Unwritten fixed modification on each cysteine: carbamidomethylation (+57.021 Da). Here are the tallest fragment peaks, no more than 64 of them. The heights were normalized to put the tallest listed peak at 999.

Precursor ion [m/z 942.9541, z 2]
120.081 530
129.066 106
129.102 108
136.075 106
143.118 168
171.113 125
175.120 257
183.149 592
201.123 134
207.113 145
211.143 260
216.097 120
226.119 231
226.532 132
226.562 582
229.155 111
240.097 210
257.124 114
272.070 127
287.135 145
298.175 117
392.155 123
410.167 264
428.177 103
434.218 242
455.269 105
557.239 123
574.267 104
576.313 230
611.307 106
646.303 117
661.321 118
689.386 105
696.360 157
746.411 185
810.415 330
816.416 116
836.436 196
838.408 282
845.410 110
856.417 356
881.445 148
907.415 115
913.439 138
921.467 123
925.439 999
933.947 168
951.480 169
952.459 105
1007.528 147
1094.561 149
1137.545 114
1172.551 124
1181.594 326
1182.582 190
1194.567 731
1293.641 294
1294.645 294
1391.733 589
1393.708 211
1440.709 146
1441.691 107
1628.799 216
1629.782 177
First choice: QQSTFVGWDFTNIWR [very high]
Calculated mass: 1883.8955 Da; Intensity explained: 27%; Bonds covered: 9 of 14; Source protein: GLUG domain-containing protein (CBS1_07545, A0ABX5QT97); Precursor neutral mass: 1883.894 Da; Order not shown by the fragments: S3-T4, T11-W14
Assigned peaks:
F immonium 120.081
y1 175.120
b2-NH3 240.097
b2 257.124
b4-NH3 428.177
b5-H2O 574.267
y5 689.386
y6 836.436
precursor-H2O++ 933.947
y7 951.480
y8 1137.545
y9 1194.567
y10 1293.641
y10 isotope 1294.645
y11 1440.709
y13 1628.799

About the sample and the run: This one is from Fervidobacterium changbaicum. Conditions of this sample: strain: CBS-1; genome: CP026721. Digestion enzyme: trypsin. The measurements were made on Orbitrap Exploris 480.